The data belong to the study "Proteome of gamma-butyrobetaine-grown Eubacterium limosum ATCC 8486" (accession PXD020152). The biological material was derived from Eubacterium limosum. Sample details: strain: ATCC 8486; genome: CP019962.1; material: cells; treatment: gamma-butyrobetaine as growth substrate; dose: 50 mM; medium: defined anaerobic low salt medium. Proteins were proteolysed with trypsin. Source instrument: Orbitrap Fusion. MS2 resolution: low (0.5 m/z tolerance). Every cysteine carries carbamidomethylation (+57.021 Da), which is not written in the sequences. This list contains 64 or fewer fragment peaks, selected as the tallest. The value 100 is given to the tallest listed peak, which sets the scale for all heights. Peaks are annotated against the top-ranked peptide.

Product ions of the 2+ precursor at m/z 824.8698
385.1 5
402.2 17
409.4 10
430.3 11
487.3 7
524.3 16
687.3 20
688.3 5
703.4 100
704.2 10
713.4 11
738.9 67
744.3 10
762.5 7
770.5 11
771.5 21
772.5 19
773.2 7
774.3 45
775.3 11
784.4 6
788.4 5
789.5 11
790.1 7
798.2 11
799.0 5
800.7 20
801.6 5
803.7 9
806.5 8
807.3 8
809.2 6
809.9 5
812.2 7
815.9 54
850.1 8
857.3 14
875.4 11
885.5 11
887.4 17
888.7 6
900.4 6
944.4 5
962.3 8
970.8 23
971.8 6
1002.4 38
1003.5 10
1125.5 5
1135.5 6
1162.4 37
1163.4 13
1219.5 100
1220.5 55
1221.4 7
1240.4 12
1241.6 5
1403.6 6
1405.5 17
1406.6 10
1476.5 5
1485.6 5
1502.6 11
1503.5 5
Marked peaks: 524.3 -> y4, 687.3 -> y5 +Y, 774.3 -> y6 +S, 887.4 -> y7 +L, 1002.4 -> y8 +D, 1162.4 -> y9 +C, 1219.5 -> y10 +G, 1405.5 -> y11 +W, 703.4 -> y11(2+), 1476.5 -> y12 +A, 738.9 -> y12(2+), 789.5 -> y13(2+) +T, 430.3 -> b4, 487.3 -> b5 +G, 875.4 -> b8 +CDL, 962.3 -> b9 +S, 1125.5 -> b10 +Y, 1240.4 -> b11 +D, 1403.6 -> b12 +Y, 1502.6 -> b13 +V, 744.3 -> b7-H2O, 857.3 -> b8-H2O, 944.4 -> b9-H2O, 1485.6 -> b13-NH3, 402.2 -> a4, 815.9 -> parent-H2O(2+), 688.3 -> y5 13C, 775.3 -> y6 13C, 1003.5 -> y8 13C, 1163.4 -> y9 13C, 1220.5 -> y10 13C, 1241.6 -> b11 13C, 1406.6 -> y11 13C, 1503.5 -> b13 13C
Possible peptides:
* ATAWGCDLSYDYVK (near certain)
Modified residues: only the fixed ones
Formula: C74H105N17O24S
Monoisotopic mass: 1647.7239 Da
Mass error: +0.7 ppm
Matched intensity: 73%
Bond coverage: 13 of 13
Protein match: Arginine biosynthesis bifunctional protein ArgJ (argJ, A0ABT5UMS9)
Protein's organism: Eubacterium limosum
Measured neutral mass: 1647.725 Da
Order not fixed by the main ion series: none